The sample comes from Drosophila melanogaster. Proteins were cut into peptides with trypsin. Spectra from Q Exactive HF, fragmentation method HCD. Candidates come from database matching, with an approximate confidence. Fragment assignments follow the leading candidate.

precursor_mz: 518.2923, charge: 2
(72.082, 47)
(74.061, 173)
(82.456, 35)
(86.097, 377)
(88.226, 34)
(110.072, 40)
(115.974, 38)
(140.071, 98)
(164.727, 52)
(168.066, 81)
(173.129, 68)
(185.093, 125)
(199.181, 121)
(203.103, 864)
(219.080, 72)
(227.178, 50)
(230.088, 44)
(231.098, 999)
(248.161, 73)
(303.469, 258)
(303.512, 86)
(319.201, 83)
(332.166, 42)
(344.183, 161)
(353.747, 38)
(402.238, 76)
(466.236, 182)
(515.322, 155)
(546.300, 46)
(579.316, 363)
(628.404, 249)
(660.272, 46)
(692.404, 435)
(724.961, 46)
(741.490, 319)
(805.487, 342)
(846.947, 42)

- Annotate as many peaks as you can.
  {"y2": 248.161, "y3": 319.201, "y4": 466.236, "y5": 579.316, "y6": 692.404, "y7": 805.487, "b2": 231.098, "b3": 344.183, "y4-CH4SO": 402.238, "y5-CH4SO": 515.322, "y6-CH4SO": 628.404, "y7-CH4SO": 741.490, "a1": 74.061, "a2": 203.103, "internal II-CO": 199.181, "internal M(ox)A": 219.080, "internal II": 227.178, "internal IM(ox)A": 332.166, "Imm-L/I": 86.097}

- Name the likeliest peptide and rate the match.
  - TEIIIM(ox)ATK (near certain, 99%)

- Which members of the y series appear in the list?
  y2, y3, y4, y5, y6 and y7.

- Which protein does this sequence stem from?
  Small ribosomal subunit protein uS3 (RpS3, Q06559), residues 48 to 56; the same sequence is also encoded elsewhere (other genes: 1).

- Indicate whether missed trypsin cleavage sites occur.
  Missed cleavages: none.